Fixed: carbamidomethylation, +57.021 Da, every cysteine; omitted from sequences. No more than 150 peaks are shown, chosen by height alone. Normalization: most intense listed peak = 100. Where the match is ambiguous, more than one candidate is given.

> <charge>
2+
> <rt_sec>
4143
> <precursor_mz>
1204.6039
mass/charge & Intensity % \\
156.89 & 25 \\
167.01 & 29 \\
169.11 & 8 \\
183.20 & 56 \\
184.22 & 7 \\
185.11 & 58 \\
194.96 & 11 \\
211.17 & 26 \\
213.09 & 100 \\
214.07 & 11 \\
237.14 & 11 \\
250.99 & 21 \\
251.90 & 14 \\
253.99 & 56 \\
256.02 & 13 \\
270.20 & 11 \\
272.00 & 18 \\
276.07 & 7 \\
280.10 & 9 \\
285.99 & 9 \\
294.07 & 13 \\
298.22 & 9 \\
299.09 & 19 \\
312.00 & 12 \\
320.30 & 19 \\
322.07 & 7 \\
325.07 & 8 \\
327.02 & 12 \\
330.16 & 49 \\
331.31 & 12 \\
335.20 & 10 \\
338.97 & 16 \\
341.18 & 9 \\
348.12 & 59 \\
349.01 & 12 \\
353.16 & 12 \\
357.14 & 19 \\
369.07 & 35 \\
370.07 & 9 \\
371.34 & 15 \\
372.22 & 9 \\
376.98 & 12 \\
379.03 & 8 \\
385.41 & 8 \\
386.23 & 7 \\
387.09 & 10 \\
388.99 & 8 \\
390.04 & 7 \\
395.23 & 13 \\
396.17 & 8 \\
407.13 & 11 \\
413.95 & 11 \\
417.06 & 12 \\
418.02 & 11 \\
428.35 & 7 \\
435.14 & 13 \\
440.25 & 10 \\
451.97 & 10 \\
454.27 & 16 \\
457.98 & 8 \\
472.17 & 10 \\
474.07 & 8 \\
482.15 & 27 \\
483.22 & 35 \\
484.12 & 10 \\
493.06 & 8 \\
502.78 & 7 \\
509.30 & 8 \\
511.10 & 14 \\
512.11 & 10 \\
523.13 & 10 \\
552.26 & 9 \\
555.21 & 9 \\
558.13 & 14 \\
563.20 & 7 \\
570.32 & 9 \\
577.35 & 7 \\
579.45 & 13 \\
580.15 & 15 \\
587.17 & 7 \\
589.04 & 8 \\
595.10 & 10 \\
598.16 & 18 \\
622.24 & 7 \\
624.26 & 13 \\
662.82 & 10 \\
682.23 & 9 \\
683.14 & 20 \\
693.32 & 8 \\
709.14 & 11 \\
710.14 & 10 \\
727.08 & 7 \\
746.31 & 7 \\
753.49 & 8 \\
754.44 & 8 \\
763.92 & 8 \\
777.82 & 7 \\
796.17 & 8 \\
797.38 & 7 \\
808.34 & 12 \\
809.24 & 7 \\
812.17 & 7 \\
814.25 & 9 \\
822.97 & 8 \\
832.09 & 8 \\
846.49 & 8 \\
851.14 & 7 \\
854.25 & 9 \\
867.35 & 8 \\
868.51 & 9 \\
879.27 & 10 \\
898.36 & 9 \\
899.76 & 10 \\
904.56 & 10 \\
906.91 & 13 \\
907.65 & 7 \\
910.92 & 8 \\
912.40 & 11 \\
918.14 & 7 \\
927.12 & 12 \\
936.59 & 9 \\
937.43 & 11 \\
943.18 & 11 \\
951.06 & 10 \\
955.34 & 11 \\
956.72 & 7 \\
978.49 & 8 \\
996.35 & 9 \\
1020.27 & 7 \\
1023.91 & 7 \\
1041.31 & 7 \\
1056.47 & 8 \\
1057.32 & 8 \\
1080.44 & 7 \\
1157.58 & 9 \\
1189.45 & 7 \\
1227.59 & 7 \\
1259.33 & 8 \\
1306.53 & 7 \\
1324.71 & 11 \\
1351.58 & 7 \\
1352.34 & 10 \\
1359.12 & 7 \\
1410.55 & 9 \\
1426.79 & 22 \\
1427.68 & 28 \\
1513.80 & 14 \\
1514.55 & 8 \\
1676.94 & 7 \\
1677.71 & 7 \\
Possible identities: {"SSPLPSYYSPATTTTTASLIGVHG": "99%"}
PTMs: none
Molecular formula: C107H166N26O37
Theoretical neutral mass: 2407.1907 Da
Precursor error: +1.0 ppm
Intensity explained: 23%
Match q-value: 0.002
Order taken from the database: S1-P3, L4-Y8, P10-T12, T16-A17, S18-I20, H23-G24
Peak identities: 156.89: b2-H2O | 194.96: y2-H2O | 213.09: y2 | 253.99: b3-H2O | 272.00: b3 | 294.07: y3-H2O | 312.00: y3 | 357.14: a4 | 369.07: y4 | 370.07: y4 isotope | 482.15: y5 or b5 | 577.35: y6-H2O | 579.45: y12(2+) | 682.23: y7 | 854.25: y9 | 867.35: a8 | 937.43: y10-H2O | 955.34: y10 | 1056.47: y11 | 1157.58: y12 | 1426.79: y15 | 1513.80: y16

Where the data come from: This sample is of Arabidopsis thaliana origin. Conditions of this sample: material: inflorescence. The digesting enzyme was trypsin. Measured on Orbitrap Fusion (HCD). Fragment masses are of low resolution, good to about 0.5 m/z.